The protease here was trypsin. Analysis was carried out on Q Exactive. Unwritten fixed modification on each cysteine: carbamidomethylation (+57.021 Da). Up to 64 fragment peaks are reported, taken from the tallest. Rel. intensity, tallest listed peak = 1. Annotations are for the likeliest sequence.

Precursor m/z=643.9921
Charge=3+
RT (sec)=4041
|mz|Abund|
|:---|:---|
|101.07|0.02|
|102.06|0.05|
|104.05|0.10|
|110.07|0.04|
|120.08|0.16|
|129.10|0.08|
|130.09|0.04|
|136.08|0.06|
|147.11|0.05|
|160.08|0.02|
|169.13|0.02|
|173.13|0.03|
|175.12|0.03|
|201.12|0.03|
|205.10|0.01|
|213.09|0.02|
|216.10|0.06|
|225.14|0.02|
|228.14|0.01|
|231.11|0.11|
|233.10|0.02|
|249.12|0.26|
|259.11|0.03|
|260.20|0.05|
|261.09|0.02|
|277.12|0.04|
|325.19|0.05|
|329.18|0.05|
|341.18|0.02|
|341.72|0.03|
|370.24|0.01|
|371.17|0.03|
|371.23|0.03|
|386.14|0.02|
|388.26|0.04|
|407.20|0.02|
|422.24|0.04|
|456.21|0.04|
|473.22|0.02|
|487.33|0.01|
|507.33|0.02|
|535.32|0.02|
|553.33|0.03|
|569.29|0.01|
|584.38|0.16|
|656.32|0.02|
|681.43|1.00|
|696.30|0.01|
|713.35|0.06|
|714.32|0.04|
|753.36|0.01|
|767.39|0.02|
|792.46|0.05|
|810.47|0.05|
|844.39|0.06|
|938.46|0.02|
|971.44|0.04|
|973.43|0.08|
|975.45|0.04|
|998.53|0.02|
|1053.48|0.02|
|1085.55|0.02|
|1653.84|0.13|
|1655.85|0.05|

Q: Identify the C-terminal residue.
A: Residue: lysine (K).

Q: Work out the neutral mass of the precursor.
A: Neutral mass: 1928.954 Da; formula: (m/z − 1.00728) × 3.

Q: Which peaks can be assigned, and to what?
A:
y1 +K	147.11
y2 +L	260.20
y3 +Q	388.26
y4 +V	487.33
y5 +P	584.38
y6 +P	681.43
y7 +E	810.47
y9 +GM	998.53
y15	1653.84
b2 +EF	277.12
y1-H2O	129.10
y1-NH3	130.09
y3-H2O	370.24
y3-NH3	371.23
y7-H2O	792.46
b2-H2O	259.11
b9-H2O	971.44
a1	102.06
a2	249.12
internal LS-CO	173.13
internal LS	201.12
internal PD	213.09
internal VQ	228.14
internal ME-CO	233.10
internal ME	261.09
internal PVQ	325.19
internal PDK	341.18
internal PPVQ	422.24
internal PDKD	456.21
internal PPVQL	535.32
internal PDKDL	569.29
internal PDKDLS	656.32
immonium Q	101.07
immonium M	104.05
immonium F	120.08

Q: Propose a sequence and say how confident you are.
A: EFPDKDLSGMEPPVQLK [99%]